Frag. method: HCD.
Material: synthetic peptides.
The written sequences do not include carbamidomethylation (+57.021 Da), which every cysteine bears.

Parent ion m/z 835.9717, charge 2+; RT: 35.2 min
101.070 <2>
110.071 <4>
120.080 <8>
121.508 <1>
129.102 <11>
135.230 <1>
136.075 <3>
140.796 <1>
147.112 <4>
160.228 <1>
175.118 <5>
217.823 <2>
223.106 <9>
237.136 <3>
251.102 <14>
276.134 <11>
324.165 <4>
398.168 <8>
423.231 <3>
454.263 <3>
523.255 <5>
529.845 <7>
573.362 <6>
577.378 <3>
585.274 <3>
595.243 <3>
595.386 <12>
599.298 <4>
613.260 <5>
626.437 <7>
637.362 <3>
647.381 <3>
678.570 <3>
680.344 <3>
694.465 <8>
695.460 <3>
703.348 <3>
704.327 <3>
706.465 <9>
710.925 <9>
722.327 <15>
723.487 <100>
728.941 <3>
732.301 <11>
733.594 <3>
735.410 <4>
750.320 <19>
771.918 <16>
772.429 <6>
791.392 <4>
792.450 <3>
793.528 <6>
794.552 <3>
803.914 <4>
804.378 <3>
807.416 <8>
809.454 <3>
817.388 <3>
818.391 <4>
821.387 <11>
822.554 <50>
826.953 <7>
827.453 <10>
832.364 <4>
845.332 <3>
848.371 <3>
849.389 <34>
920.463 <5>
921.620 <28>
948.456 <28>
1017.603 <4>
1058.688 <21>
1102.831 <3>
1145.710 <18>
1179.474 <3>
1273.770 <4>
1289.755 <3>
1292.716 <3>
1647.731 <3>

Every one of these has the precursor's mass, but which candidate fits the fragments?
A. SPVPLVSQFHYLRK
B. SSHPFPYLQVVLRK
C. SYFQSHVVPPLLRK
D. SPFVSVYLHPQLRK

Option: C; peptide: SYFQSHVVPPLLRK.

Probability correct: 99%
Peak labels: [(723.487, "y6"), (822.554, "y7"), (849.389, "b7"), (948.456, "b8"), (921.620, "y8"), (1058.688, "y9"), (750.320, "b6"), (1145.710, "y10"), (722.327, "a6"), (251.102, "b2"), (732.301, "b6-H2O"), (129.102, "y1-H2O"), (821.387, "a7"), (276.134, "internal FQ"), (827.453, "prec-NH3 2+"), (223.106, "a2"), (706.465, "y6-NH3"), (710.925, "y12 2+"), (398.168, "b3"), (120.080, "imm F"), (826.953, "prec-H2O 2+"), (529.845, "y9 2+"), (626.437, "y5"), (573.362, "y10 2+"), (613.260, "b5"), (920.463, "a8"), (523.255, "b9 2+"), (324.165, "internal SHV"), (832.364, "b7-NH3"), (1273.770, "y11"), (110.071, "imm H"), (147.112, "y1"), (595.243, "b5-H2O"), (237.136, "internal HV"), (423.231, "internal SHVV"), (577.378, "internal PPLLR"), (136.075, "imm Y"), (792.450, "y13 2+"), (101.070, "imm Q")]